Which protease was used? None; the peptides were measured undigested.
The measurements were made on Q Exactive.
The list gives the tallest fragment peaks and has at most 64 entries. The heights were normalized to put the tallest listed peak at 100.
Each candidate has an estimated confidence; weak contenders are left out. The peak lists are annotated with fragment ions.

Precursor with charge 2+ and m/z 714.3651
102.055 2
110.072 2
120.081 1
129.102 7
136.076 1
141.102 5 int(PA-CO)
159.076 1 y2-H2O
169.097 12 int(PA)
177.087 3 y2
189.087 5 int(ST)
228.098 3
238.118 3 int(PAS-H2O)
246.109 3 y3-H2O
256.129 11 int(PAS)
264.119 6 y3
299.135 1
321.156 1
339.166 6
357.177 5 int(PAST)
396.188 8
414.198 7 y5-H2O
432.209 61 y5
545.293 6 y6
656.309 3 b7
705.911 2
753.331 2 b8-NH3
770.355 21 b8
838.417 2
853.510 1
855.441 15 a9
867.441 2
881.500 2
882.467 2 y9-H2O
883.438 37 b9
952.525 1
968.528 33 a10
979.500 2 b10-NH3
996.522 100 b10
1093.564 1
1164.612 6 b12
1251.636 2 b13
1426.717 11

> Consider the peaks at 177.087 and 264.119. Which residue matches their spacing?
That is a gap of 87.032, so it matches serine (S) (residue mass 87.032).

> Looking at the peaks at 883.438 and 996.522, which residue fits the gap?
Gap: 113.084 | Match: leucine or isoleucine (L/I) | Residue mass: 113.084

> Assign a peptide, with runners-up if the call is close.
- DGRGAAQNIIPASTG | 99%

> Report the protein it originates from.
Glyceraldehyde-3-phosphate dehydrogenase (Gapdh, P16858), residues 196 to 210 (not unique: other genes encoding it, 4).

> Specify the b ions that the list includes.
b7, b8, b9, b10, b12 and b13.

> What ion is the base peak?
The ion observed at m/z 996.522 is b10. It represents the first 10 residues (DGRGAAQNII), charge 1+.